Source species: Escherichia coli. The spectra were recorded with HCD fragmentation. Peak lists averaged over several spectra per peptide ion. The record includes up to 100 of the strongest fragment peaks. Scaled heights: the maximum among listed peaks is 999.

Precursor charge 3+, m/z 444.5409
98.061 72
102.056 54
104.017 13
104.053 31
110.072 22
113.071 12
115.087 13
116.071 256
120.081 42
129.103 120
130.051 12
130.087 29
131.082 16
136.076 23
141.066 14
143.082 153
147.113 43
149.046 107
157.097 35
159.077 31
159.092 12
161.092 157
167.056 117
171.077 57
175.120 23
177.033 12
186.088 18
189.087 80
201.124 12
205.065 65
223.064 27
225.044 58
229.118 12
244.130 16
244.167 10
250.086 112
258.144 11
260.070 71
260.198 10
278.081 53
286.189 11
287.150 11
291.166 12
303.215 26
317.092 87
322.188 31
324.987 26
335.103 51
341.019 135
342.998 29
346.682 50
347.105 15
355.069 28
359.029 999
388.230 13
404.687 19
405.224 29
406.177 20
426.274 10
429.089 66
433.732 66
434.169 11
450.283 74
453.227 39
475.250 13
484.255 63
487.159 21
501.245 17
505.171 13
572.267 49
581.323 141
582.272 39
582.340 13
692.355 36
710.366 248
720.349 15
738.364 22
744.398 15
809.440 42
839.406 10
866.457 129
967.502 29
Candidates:
- ST[Oxidation]C[Carbamidomethyl]TGVEMFRK (very high, 99%)
PTMs: oxidation on T2 and carbamidomethylation on C3 | Share of listed intensity explained: 28% | Stretches of unproven order: S1-C3
Identified fragments: [(102.056, "imm. E"), (104.053, "imm. M"), (120.081, "imm. F"), (129.103, "y1-H2O"), (130.087, "y1-NH3"), (147.113, "y1"), (258.144, "int TGV"), (286.189, "y2-NH3"), (291.166, "y4^2+"), (303.215, "y2"), (346.682, "y5-H2O^2+"), (347.105, "b3-H2O"), (405.224, "y6^2+"), (433.732, "y7^2+"), (450.283, "y3"), (475.250, "y8-H2O^2+"), (484.255, "y8^2+"), (505.171, "b5-H2O"), (581.323, "y4"), (692.355, "y5-H2O"), (710.366, "y5"), (809.440, "y6"), (866.457, "y7"), (967.502, "y8")]